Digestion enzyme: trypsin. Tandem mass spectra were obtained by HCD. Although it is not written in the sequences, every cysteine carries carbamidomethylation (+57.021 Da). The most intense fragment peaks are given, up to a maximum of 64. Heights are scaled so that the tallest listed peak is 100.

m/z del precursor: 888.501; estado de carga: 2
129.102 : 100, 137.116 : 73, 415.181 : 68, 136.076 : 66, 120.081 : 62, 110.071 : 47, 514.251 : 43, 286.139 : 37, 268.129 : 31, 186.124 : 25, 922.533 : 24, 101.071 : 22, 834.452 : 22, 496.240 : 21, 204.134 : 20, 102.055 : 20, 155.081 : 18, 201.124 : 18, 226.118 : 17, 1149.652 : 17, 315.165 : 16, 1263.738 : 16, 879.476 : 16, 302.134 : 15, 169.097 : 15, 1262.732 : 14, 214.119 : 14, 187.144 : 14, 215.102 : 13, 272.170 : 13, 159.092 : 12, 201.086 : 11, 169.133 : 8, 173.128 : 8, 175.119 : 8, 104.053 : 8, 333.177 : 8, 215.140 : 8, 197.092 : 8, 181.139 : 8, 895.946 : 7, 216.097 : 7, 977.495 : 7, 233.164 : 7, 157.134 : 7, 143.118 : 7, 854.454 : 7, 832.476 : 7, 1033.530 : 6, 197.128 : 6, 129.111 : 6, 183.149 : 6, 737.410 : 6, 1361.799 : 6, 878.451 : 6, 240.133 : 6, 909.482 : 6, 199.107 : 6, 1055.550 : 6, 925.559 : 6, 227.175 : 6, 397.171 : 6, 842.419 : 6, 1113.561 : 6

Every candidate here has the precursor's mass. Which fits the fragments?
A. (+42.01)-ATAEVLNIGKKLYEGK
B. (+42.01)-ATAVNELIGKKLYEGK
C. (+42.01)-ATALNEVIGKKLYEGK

A.

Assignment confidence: 0.99
Peak identities: 129.10 -> y1-H2O; 415.18 -> b4; 136.08 -> Y immonium; 514.25 -> b5; 286.14 -> b3; 268.13 -> b3-H2O; 186.12 -> y2-H2O; 922.53 -> y8; 496.24 -> y4; 204.13 -> y2; 102.06 -> E immonium; 1149.65 -> y10; 315.17 -> y3-H2O; 1263.74 -> b12-NH3; 879.48 -> prec-H2O++; 302.13 -> int(TAE); 1262.73 -> y11; 215.10 -> b2; 333.18 -> y3; 197.09 -> b2-H2O; 854.45 -> b8; 737.41 -> y6; 1361.80 -> y12; 397.17 -> b4-H2O